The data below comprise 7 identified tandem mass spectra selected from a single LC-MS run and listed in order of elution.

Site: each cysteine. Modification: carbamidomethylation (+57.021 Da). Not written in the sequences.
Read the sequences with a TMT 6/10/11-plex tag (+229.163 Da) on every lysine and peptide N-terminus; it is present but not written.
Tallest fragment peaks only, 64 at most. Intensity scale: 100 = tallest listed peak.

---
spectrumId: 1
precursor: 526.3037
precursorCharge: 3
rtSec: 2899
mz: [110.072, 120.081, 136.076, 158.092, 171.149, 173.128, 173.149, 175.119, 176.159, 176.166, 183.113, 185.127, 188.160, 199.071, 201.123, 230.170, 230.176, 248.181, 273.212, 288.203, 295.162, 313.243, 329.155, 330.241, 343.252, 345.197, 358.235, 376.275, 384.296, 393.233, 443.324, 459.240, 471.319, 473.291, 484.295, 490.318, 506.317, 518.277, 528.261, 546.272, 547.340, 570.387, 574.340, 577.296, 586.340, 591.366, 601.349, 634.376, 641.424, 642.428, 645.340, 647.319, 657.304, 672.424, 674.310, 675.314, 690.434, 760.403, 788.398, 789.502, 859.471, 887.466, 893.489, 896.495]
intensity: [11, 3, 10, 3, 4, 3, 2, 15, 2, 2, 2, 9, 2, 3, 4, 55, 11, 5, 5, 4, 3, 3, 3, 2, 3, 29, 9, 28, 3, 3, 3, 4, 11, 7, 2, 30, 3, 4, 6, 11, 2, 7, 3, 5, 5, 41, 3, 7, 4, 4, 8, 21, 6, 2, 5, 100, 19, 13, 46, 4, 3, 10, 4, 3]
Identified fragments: {"376.28": "y1 +K", "490.32": "y2 +N", "591.37": "y3 +T", "690.43": "y4 +V", "789.50": "y5 +V", "345.20": "b1 +N[Deamidated]", "459.24": "b3 +GG", "546.27": "b4 +S", "675.31": "b5 +E", "788.40": "b6 +I", "887.47": "b7 +V", "473.29": "y2-NH3", "574.34": "y3-NH3", "672.42": "y4-H2O", "528.26": "b4-H2O", "657.30": "b5-H2O", "518.28": "a4", "647.32": "a5", "760.40": "a6", "859.47": "a7", "173.13": "VT-CO internal", "183.11": "VT-H2O internal", "201.12": "VT internal", "230.17": "tag ion"}
Sequence: N[Deamidated]GGSEIVVTNK, probability 99%
PTMs: deamidation on N1
Cleavages seen: 9 of 10
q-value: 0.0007
Protein's organism: Homo sapiens

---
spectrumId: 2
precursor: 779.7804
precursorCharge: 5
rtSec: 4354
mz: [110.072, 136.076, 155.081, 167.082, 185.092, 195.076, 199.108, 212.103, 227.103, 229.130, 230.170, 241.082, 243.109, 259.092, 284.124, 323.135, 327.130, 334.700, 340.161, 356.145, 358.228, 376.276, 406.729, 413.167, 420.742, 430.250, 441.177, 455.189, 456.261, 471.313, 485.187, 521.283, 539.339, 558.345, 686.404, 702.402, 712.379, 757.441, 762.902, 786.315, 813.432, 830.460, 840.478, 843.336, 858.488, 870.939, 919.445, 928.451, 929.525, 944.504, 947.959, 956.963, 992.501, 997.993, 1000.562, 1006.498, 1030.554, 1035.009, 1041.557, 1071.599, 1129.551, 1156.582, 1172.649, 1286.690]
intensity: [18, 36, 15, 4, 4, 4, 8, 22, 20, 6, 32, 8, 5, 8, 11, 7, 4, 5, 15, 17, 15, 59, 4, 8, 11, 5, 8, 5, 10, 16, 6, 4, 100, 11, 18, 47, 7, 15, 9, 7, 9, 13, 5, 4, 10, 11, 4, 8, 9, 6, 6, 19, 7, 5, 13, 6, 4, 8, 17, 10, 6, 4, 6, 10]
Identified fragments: {"376.28": "y1 +K", "539.34": "y2 +Y", "702.40": "y3 +Y", "830.46": "y4 +Q", "944.50": "y5 +N", "1041.56": "y6 +P", "521.28": "y6 2+", "1156.58": "y7 +D", "358.23": "b1 +Q", "471.31": "b2 +L", "558.35": "b3 +S", "686.40": "b4 +Q", "757.44": "b5 +A", "858.49": "b6 +T", "929.53": "b7 +A", "1000.56": "b8 +A", "1071.60": "b9 +A", "1172.65": "b10 +T", "1286.69": "b11 +N", "712.38": "b12 2+ +H", "762.90": "b13 2+ +T", "813.43": "b14 2+ +T", "870.94": "b15 2+ +D", "928.45": "b16 2+ +N[Deamidated]", "956.96": "b17 2+ +G", "1006.50": "b18 2+ +V", "1035.01": "b19 2+ +G", "840.48": "b6-H2O", "919.45": "b16-H2O 2+", "947.96": "b17-H2O 2+", "997.99": "b18-NH3 2+", "155.08": "GP internal", "199.11": "PE-CO internal", "212.10": "PN internal", "227.10": "PE internal", "241.08": "EE-H2O internal", "243.11": "NQ internal", "259.09": "EE internal", "284.12": "GPE internal", "327.13": "DPN internal", "340.16": "HTT internal", "356.15": "PEE internal", "413.17": "GPEE internal", "455.19": "HTTD internal", "485.19": "PEEE internal", "110.07": "imm(H)", "136.08": "imm(Y)", "230.17": "tag ion"}
Sequence: QLSQATAAATNHTTDN[Deamidated]GVGPEEESVDPNQYYK, probability 95%
PTMs: deamidation on N16
Cleavages seen: 26 of 31
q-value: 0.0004
Protein's organism: Homo sapiens

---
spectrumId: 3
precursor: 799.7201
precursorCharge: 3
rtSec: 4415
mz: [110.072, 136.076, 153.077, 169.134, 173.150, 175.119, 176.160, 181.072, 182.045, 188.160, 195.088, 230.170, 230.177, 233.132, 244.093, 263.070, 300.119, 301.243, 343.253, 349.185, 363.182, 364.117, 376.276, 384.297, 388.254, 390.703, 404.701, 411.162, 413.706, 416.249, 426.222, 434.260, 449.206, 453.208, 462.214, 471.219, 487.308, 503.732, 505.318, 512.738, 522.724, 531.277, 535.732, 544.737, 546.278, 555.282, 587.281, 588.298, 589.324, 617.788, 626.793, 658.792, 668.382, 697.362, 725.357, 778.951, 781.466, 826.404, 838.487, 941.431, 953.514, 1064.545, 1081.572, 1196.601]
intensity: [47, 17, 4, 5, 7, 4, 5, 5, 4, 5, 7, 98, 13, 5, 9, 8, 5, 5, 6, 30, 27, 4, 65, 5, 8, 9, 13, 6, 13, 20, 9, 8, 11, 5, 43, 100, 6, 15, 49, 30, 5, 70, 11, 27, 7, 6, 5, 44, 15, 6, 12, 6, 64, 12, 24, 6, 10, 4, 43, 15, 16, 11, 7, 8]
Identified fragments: {"376.28": "y1 +K", "505.32": "y2 +E", "668.38": "y3 +Y", "781.47": "y4 +L", "838.49": "y5 +G", "953.51": "y6 +D", "1081.57": "y7 +Q", "1196.60": "y8 +D", "416.25": "b1 +W", "531.28": "b2 +N[Deamidated]", "588.30": "b3 +G", "725.36": "b4 +H", "363.18": "b4 2+", "826.40": "b5 +T", "413.71": "b5 2+", "941.43": "b6 +D", "471.22": "b6 2+", "544.74": "b7 2+ +M[Oxidation]", "658.79": "b9 2+ +ID", "487.31": "y2-H2O", "1064.55": "y7-NH3", "404.70": "b5-H2O 2+", "462.21": "b6-H2O 2+", "535.73": "b7-H2O 2+", "388.25": "a1", "697.36": "a4", "195.09": "GH internal", "244.09": "DQ internal", "263.07": "DM[Oxidation] internal", "364.12": "TDM[Oxidation] internal", "411.16": "N[Deamidated]GHT internal", "449.21": "DGLY internal", "110.07": "imm(H)", "136.08": "imm(Y)", "230.17": "tag ion"}
Sequence: WN[Deamidated]GHTDM[Oxidation]IDQDGLYEK, probability 99%
PTMs: deamidation on N2 and oxidation on M7
Cleavages seen: 15 of 15
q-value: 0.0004
Protein's organism: Homo sapiens

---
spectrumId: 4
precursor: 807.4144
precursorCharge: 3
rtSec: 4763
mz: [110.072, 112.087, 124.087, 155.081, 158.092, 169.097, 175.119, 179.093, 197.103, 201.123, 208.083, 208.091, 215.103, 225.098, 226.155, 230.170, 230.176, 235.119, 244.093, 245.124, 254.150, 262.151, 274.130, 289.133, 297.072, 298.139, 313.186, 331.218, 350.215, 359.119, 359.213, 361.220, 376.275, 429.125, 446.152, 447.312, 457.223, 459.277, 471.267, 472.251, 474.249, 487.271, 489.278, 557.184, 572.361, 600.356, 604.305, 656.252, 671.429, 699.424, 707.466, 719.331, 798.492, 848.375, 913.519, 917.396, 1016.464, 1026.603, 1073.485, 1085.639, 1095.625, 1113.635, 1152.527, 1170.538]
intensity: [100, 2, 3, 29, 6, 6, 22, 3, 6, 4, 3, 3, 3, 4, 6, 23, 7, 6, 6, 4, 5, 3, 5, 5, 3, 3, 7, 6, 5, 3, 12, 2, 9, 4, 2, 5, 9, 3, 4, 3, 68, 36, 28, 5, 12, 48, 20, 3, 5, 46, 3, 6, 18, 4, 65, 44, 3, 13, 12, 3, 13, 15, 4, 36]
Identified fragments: {"175.12": "y1 +R", "262.15": "y2 +S", "361.22": "y3 +V", "489.28": "y4 +Q", "604.31": "y5 +D", "719.33": "y6 +D", "848.38": "y7 +E", "917.40": "y8 +S[Dehydrated]", "1016.46": "y9 +V", "1073.49": "y10 +G", "1170.54": "y11 +P", "359.21": "b1 +E", "487.27": "b2 +Q", "600.36": "b3 +I", "699.42": "b4 +V", "798.49": "b5 +V", "913.52": "b6 +D", "1026.60": "b7 +L", "1113.64": "b8 +S", "158.09": "y1-NH3", "245.12": "y2-NH3", "471.27": "y4-H2O", "472.25": "y4-NH3", "1152.53": "y11-H2O", "1095.63": "b8-H2O", "331.22": "a1", "459.28": "a2", "572.36": "a3", "671.43": "a4", "1085.64": "a8", "155.08": "PG internal", "169.10": "VS[Dehydrated] internal", "197.10": "SH-CO internal", "201.12": "LS internal", "215.10": "VD internal", "225.10": "SH internal", "235.12": "HP internal", "244.09": "DQ internal", "254.15": "PGV internal", "298.14": "VS[Dehydrated]E internal", "359.12": "DDQ internal", "429.13": "S[Dehydrated]EDD internal", "110.07": "imm(H)", "112.09": "imm(R-NH3)", "230.17": "tag ion"}
Sequence: EQIVVDLSHPGVS[Dehydrated]EDDQVSR, probability 90%
PTMs: dehydration on S13
Cleavages seen: 19 of 19
Protein's organism: Homo sapiens

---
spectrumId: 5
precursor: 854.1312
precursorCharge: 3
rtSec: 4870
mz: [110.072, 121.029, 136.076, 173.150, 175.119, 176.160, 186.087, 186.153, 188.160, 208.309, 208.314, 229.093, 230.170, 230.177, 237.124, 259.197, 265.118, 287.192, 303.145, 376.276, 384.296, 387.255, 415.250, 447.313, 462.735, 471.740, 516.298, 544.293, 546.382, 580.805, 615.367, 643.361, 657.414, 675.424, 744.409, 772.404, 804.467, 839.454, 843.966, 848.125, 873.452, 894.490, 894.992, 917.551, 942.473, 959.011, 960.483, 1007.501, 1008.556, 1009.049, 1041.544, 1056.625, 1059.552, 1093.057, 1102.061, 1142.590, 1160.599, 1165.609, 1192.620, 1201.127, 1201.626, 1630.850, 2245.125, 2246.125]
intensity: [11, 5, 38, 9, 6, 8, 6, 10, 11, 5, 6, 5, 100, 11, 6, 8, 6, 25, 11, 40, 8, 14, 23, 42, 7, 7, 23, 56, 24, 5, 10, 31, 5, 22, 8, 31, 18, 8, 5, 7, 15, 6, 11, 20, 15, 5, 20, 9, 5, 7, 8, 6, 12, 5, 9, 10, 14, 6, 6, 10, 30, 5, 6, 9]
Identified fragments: {"376.28": "y1 +K", "447.31": "y2 +A", "546.38": "y3 +V", "675.42": "y4 +E", "804.47": "y5 +E", "917.55": "y6 +L", "843.97": "y12 2+", "894.49": "y13 2+ +T", "959.01": "y14 2+ +E", "287.19": "b1 +G", "415.25": "b2 +Q", "544.29": "b3 +E", "643.36": "b4 +V", "772.40": "b5 +E", "873.45": "b6 +T", "960.48": "b7 +S", "1059.55": "b8 +V", "1160.60": "b9 +T", "1007.50": "b15 2+", "657.41": "y4-H2O", "1056.63": "y7-NH3", "942.47": "b7-H2O", "1041.54": "b8-H2O", "1142.59": "b9-H2O", "259.20": "a1", "387.26": "a2", "516.30": "a3", "615.37": "a4", "744.41": "a5", "848.13": "precursor-NH3 3+", "237.12": "TY-CO internal", "265.12": "TY internal", "136.08": "imm(Y)", "230.17": "tag ion", "894.99": "y13 2+ isotope"}
Sequence: GQEVETSVTYYRLEEVAK picked at isotope +1, probability 99%
PTMs: only the fixed ones
Cleavages seen: 15 of 17
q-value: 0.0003
Protein's organism: Homo sapiens

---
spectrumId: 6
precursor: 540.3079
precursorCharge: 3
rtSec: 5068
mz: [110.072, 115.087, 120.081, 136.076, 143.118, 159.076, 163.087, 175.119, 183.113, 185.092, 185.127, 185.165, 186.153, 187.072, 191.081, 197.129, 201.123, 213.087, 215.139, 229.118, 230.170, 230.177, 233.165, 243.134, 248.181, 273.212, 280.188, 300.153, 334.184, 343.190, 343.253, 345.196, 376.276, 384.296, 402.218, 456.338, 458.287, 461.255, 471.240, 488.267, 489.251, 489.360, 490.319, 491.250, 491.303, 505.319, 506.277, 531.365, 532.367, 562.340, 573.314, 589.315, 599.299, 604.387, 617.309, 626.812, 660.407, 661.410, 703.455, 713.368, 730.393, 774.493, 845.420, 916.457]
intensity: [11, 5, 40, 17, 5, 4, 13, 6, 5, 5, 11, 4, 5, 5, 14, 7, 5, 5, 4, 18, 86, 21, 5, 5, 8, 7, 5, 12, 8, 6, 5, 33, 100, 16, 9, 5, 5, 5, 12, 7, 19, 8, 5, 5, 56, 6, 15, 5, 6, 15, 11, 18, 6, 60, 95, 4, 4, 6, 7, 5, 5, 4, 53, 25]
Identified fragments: {"376.28": "y1 +K", "491.30": "y2 +D", "604.39": "y3 +L", "703.46": "y4 +V", "774.49": "y5 +A", "345.20": "b1 +N[Deamidated]", "402.22": "b2 +G", "489.25": "b3 +S", "617.31": "b4 +Q", "730.39": "b5 +I", "845.42": "b6 +D", "916.46": "b7 +A", "471.24": "b3-H2O", "599.30": "b4-H2O", "713.37": "b5-NH3", "461.26": "a3", "589.32": "a4", "159.08": "DA-CO internal", "187.07": "DA internal", "201.12": "ID-CO internal", "229.12": "ID internal", "300.15": "IDA internal", "230.17": "tag ion"}
Sequence: N[Deamidated]GSQIDAVLDK, probability 99%
PTMs: deamidation on N1
Cleavages seen: 10 of 10
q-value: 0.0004
Protein's organism: Homo sapiens

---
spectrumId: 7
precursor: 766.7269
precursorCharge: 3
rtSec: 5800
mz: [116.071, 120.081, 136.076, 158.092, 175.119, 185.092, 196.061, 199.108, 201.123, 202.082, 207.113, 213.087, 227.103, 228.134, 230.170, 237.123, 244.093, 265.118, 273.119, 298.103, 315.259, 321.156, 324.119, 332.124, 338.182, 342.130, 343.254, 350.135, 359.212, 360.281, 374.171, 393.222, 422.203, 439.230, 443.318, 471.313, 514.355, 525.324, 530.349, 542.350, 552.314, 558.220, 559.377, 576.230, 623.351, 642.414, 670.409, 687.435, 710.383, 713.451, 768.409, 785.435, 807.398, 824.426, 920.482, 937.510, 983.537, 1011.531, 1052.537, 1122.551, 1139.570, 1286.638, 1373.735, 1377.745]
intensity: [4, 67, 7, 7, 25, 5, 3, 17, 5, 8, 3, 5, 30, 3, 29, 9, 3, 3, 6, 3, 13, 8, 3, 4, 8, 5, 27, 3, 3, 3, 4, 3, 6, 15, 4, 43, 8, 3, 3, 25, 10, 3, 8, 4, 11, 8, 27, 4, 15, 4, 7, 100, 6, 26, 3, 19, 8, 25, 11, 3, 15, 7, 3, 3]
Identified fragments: {"175.12": "y1 +R", "338.18": "y2 +Y", "439.23": "y3 +T", "552.31": "y4 +I", "623.35": "y5 +A", "710.38": "y6 +S", "824.43": "y7 +N", "937.51": "y8 +L", "1052.54": "y9 +D", "1139.57": "y10 +S", "1286.64": "y11 +F", "343.25": "b1 +I", "471.31": "b2 +Q", "542.35": "b3 +A", "670.41": "b4 +Q", "785.44": "b5 +D", "1011.53": "b7 +PE", "158.09": "y1-NH3", "321.16": "y2-NH3", "422.20": "y3-NH3", "807.40": "y7-NH3", "920.48": "y8-NH3", "1122.55": "y10-NH3", "525.32": "b3-NH3", "768.41": "b5-NH3", "315.26": "a1", "443.32": "a2", "514.36": "a3", "642.41": "a4", "983.54": "a7", "185.09": "DP-CO internal", "199.11": "PE-CO internal", "202.08": "NS internal", "213.09": "DP internal", "227.10": "PE internal", "228.13": "LN internal", "237.12": "TY-CO internal", "244.09": "QD internal", "265.12": "TY internal", "273.12": "NSA internal", "324.12": "DPE-H2O internal", "332.12": "FSD-H2O internal", "342.13": "DPE internal", "350.14": "FSD internal", "374.17": "PEF internal", "576.23": "PEFSD internal", "120.08": "imm(F)", "136.08": "imm(Y)", "230.17": "tag ion"}
Sequence: IQAQDPEFSDLNSAITYR picked at isotope +1, probability 99%
PTMs: only the fixed ones
Cleavages seen: 16 of 17
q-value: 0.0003
Protein's organism: Homo sapiens

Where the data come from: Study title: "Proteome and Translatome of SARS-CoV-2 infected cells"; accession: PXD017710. The sample was taken from Homo sapiens. Sample details: run type: fraction series; material: cells; fraction: 3. Enzyme used for proteolysis: trypsin. Precursors were fragmented using HCD; instrument: Q Exactive HF.